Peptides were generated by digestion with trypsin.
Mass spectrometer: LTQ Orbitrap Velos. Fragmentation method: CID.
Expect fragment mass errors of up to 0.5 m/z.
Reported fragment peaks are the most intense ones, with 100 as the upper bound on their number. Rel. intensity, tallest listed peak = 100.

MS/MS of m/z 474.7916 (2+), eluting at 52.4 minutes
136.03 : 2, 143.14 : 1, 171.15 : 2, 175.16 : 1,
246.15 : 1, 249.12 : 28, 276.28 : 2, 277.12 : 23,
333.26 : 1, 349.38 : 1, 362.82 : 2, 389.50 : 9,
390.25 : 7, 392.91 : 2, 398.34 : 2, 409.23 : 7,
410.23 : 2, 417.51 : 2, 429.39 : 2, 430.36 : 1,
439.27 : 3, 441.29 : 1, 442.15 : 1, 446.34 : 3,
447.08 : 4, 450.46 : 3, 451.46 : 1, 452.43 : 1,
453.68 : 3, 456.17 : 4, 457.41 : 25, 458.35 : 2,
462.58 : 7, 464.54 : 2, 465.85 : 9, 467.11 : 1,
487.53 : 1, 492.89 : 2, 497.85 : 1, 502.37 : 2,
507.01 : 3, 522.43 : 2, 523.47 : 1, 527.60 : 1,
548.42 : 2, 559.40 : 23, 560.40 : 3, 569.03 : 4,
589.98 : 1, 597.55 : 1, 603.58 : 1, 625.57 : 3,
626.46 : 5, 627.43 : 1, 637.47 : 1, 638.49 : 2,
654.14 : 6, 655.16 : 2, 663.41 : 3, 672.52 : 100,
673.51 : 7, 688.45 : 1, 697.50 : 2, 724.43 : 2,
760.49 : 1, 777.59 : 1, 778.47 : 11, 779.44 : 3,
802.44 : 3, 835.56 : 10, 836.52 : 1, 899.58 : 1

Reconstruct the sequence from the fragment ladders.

Precursor: m/z 474.7916; charge: 2+; neutral mass: 947.569 Da.

y ladder (C-terminus first), start = water + proton (19.018):
y? 559.40: +540.38 = a stretch that the mass alone does not identify
y? 672.52: +113.12 = L/I
y? 835.56: +163.04 = Y
The gap from the last y ion to the whole peptide (MH+) is 113.02, which corresponds to L/I

Beginning at a proton (1.007), read the b ions from the N-terminus:
b2 277.12: +276.11 = a gap consistent with E + F, or E + M(+15.99), or L/I + Y
b3 390.25: +113.13 = L/I
b5 560.40: +170.15 = a gap consistent with A + V, or G + L/I
b6 673.51: +113.11 = L/I
b7 802.44: +128.93 = E
MH+ less water exceeds the last b ion by 128.13, corresponding to K/Q

These singly charged ions give only part of the sequence: LYL<gap 170.15>LE(K/Q). Read L as L or I.

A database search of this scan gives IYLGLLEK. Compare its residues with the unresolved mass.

The gap of 170.15 is GL, calculated 170.106.
The whole peptide comes to 947.569 Da, against 947.569 measured.

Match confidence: 99%
What each peak is: 672.52 y6 | 249.12 a2 | 277.12 b2 | 559.40 y5 | 835.56 y7 | 465.85 prec-H2O²⁺ | 673.51 b6 | 390.25 b3 | 802.44 b7 | 560.40 b5 | 136.03 immonium Y | 836.52 y7+i